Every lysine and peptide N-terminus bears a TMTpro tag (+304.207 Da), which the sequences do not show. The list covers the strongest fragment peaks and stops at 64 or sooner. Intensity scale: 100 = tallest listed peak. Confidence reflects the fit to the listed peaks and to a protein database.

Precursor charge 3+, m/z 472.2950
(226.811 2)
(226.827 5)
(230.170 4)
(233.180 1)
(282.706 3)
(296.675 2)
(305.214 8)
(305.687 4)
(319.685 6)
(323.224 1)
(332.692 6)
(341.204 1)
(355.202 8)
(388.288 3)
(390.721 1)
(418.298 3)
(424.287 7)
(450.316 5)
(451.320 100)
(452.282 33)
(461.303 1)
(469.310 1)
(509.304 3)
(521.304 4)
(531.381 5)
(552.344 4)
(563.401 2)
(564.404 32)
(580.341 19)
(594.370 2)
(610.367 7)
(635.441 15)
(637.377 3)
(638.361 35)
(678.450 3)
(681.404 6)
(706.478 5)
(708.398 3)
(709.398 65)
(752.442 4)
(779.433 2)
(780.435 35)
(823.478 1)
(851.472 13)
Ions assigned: y2^2 282.706, whole tag 305.214, a1 424.287, y1 451.320, b1 452.282, y2 564.404, a2 610.367, y3 635.441, b2 638.361, a3 681.404, y4 706.478, b3 709.398, a4 752.442, b4 780.435, a5 823.478, b5 851.472
Proposed sequence: FWAAAIK (0.99)
Modifications: only the fixed ones
Matched intensity: 78%
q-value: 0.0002
Protein match: Uncharacterized protein (Bd2436, Q6MKF8)
Location: 369-375

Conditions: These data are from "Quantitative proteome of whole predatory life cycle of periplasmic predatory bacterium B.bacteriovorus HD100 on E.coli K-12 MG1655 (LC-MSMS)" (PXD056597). The sample was sourced from Bdellovibrio bacteriovorus HD100. The sample: strain: HD100 and K-12 MG1655; material: cell pellet; genotype: wild type; medium: Ca/HEPES buffer. Digestion of the proteins employed trypsin. The instrument used was Orbitrap Fusion Lumos.